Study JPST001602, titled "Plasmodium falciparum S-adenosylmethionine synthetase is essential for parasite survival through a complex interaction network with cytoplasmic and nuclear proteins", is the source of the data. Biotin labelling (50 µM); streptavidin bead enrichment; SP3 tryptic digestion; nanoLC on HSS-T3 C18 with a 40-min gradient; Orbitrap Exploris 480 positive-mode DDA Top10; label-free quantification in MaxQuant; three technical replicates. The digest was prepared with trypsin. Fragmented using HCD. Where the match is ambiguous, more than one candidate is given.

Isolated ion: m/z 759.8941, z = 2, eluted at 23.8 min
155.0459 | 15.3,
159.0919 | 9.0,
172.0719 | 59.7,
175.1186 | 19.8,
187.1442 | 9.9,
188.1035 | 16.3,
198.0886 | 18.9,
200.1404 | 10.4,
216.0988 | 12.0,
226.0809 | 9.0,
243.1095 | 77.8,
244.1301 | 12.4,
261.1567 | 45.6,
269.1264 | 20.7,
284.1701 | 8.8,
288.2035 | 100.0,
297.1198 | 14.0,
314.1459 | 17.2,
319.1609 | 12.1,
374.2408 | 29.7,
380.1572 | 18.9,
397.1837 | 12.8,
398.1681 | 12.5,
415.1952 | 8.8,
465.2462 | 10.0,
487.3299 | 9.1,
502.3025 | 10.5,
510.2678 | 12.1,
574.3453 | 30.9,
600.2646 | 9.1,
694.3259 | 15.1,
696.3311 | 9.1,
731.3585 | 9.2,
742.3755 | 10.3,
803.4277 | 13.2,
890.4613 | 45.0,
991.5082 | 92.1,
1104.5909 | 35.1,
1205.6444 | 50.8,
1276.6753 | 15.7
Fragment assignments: 261.16 y2 | 374.24 y3 | 487.33 y4 | 803.43 y7 | 890.46 y8 | 991.51 y9 | 1104.59 y10 | 1205.64 y11 | 1276.68 y12 | 172.07 b2 | 243.11 b3 | 314.15 b4 | 415.20 b5 | 244.13 y2-NH3 | 155.05 b2-NH3 | 226.08 b3-NH3 | 297.12 b4-NH3 | 397.18 b5-H2O | 398.17 b5-NH3 | 510.27 b6-H2O
Match: GNAATITSNDSILNK (confidence 99%)
Modified residues: none
Share of listed intensity explained: 62%
Precursor neutral mass: 1517.774 Da
Order taken from the database: G1-N2, N9-S11, N14-K15